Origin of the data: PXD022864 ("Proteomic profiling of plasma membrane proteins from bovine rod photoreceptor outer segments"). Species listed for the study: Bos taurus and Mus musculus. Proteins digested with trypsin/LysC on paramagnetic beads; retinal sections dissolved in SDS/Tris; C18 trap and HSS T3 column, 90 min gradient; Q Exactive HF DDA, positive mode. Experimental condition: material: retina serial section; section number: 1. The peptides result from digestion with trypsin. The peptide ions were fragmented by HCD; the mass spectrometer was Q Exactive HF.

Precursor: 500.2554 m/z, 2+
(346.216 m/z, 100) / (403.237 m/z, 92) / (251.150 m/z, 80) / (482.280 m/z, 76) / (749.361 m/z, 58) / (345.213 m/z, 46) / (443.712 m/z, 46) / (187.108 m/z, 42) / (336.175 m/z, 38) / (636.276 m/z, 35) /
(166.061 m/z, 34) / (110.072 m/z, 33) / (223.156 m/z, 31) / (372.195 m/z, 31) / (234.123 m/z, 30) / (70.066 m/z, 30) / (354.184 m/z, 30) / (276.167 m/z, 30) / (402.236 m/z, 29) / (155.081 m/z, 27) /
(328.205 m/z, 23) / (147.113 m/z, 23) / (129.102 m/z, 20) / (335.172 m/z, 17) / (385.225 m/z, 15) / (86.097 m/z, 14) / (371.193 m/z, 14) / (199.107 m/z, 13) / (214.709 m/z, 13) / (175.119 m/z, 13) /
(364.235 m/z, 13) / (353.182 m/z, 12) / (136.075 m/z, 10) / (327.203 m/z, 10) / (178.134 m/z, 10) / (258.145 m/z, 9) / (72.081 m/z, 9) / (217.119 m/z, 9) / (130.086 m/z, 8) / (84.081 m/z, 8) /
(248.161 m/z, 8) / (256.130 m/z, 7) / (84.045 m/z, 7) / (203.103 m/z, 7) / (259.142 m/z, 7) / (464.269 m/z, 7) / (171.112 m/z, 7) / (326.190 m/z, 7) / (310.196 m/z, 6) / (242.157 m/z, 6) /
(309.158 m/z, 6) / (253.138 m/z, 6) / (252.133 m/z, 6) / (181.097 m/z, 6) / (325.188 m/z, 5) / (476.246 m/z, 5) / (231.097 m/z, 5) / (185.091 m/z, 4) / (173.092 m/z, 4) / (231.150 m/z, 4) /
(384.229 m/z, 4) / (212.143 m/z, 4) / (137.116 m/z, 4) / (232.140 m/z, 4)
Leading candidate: LHLC(+57.02)AETR (99%)
Mods: carbamidomethylation on C4
Formula: C41H70N14O13S
Explained intensity: 28%
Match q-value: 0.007
Order not shown by the fragments: A5-E6
Ions assigned:
175.119  y1
276.167  y2
476.246  y4
636.276  y5
749.361  y6
443.712  y7++
251.150  b2
364.235  b3
259.142  y2-NH3
223.156  a2
84.045  E-H2O immonium
86.097  L/I immonium
110.072  H immonium